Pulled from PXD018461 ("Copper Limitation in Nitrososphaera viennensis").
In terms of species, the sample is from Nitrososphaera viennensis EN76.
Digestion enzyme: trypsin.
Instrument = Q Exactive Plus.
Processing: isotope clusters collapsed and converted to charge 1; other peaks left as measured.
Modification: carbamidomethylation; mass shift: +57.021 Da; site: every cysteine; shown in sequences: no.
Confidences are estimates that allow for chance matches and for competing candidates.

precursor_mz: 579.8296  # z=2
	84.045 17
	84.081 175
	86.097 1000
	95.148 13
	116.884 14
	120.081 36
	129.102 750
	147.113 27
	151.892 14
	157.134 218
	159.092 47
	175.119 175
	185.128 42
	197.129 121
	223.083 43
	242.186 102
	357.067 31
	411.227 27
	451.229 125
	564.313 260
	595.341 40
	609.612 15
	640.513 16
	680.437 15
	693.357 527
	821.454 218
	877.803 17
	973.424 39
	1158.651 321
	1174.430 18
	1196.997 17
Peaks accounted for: a(1) = 84.05; imm K-NH3 = 84.08; imm L/I = 86.10; imm F = 120.08; y(1) = 175.12; a(2) = 197.13; IK internal = 242.19; y(6)^2 = 411.23; y(3) = 451.23; y(4) = 564.31; b(5) = 595.34; y(5) = 693.36; y(6) = 821.45; parent = 1158.65
Peptide call: (-17.03)-QIIKEIFER
P(correct): 0.99
Modifications: cyclisation to pyroglutamate on the N-terminus
Chemical formula: C54H87N13O15
Monoisotopic mass: 1157.6445 Da
Mass error: +0.2 ppm
Share of listed intensity explained: 70%
Bonds covered: 5 of 8
Protein: ABC transporter, ATP-binding protein (NVIE_2925, A0A060HVQ6)
Protein positions: 34-42
Organism: Nitrososphaera viennensis
Neutral mass: 1157.645 Da
Residues the ladder does not order: Q1-I3, F7-E8